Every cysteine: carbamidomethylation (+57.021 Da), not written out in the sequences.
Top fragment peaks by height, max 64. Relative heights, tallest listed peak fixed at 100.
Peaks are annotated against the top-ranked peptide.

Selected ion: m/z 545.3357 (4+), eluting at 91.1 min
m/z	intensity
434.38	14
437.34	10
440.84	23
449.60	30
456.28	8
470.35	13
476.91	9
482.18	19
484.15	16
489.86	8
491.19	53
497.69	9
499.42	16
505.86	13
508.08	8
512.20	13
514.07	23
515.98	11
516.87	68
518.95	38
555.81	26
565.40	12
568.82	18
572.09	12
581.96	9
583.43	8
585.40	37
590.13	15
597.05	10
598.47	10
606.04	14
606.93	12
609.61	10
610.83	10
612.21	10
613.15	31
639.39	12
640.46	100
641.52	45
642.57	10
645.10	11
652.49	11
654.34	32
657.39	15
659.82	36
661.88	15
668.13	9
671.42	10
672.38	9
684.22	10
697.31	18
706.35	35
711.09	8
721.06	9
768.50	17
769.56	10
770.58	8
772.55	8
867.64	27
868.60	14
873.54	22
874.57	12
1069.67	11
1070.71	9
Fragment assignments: 772.55 y6, 873.54 y7, 1069.67 y9, 706.35 y12^2, 456.28 b4, 640.46 b6, 768.50 b7, 449.60 b8^2, 505.86 b9^2, 659.82 b17^3, 769.56 b7+i, 874.57 y7+i, 1070.71 y9+i
Potential peptides:
- DRIAALKEIVPVTWRVKIA | 99%
Mods: none
Precursor error: +4.1 ppm
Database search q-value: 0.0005
From protein: Mitochondrial import receptor subunit tom22 (tom22, O13813)
Position in protein: 53-71
Precursor neutral mass: 2177.314 Da

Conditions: The sample originates from Schizosaccharomyces pombe OY26. Protease for the digest: Asp-N. Instrument: LTQ Orbitrap Elite; fragmentation: CID. MS2 resolution: low (0.5 m/z tolerance).